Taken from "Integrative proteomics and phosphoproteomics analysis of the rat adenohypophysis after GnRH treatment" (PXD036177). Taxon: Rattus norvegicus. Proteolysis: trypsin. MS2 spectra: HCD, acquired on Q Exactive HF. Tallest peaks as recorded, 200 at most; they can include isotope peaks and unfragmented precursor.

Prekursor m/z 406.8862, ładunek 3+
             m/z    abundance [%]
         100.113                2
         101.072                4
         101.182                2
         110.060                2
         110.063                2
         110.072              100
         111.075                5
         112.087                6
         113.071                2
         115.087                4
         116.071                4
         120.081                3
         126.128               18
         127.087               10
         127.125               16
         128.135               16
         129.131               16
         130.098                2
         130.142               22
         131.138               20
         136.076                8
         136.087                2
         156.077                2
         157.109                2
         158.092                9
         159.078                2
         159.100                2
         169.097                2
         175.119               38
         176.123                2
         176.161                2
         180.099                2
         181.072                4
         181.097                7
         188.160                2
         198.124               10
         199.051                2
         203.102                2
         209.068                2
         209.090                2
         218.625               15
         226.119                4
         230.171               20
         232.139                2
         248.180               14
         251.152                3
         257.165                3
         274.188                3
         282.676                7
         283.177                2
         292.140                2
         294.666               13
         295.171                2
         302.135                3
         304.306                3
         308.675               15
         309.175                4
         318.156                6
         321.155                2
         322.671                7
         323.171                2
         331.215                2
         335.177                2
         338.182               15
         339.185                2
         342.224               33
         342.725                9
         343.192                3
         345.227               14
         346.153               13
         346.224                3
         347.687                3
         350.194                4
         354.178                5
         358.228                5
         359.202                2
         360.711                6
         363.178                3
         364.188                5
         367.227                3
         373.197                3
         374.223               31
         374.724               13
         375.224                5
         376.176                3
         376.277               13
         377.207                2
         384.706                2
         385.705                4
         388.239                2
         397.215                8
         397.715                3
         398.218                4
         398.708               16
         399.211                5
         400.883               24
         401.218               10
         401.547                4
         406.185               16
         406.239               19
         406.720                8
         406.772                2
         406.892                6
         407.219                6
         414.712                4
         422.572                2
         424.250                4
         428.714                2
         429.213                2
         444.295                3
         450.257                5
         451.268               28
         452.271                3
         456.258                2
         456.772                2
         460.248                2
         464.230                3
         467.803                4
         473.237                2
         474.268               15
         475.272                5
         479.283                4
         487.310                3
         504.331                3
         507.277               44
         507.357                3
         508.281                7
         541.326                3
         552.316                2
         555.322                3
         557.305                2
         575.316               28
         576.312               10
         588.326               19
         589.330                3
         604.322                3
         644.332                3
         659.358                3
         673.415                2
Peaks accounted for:
- 110.072: Imm-H
- 507.277: b3
- 175.119: y1
- 575.316: y5
- 400.883: parent-H2O(3+)
- 130.142: reporter ion
- 131.138: reporter ion
- 230.171: whole tag
- 126.128: reporter ion
- 128.135: reporter ion
- 129.131: reporter ion
- 127.125: reporter ion
- 474.268: y4
- 345.227: y3
- 401.218: parent-H2O(3+) M+1
- 158.092: y1-NH3
- 136.076: Imm-Y
- 508.281: b3 M+1
- 322.671: b4(2+)
- 112.087: Imm-R-NH3
- 364.188: b5-H2O(2+)
- 475.272: y4 M+1
- 450.257: b2
- 111.075: Imm-H M+1
- 479.283: a3
- 373.197: b5(2+)
- 302.135: int(TEA)
- 347.687: y6-H2O(2+)
- 274.188: y2
- 257.165: y2-NH3
- 644.332: b4
- 464.230: b7-H2O(2+)
- 456.258: y4-H2O
- 557.305: y5-H2O
- 323.171: b4(2+) M+1
- 429.213: b6-H2O(2+) M+1
- 473.237: b7(2+)
- 428.714: b6-H2O(2+)
- 157.109: y1-H2O
- 176.123: y1 M+1
Top candidate: [TMT6plex]-YGGHTEAVR
Estimated confidence: 0.99
Modified residues: a TMT 6/10/11-plex tag on the N-terminus
Chemical formula: C50[13C]4H84N15[15N]O16
Precursor error: +1.0 ppm
Backbone bonds with an ion: 7 of 8
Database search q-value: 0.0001
Protein: DET1 partner of COP1 E3 ubiquitin ligase (Det1, F7EXD0)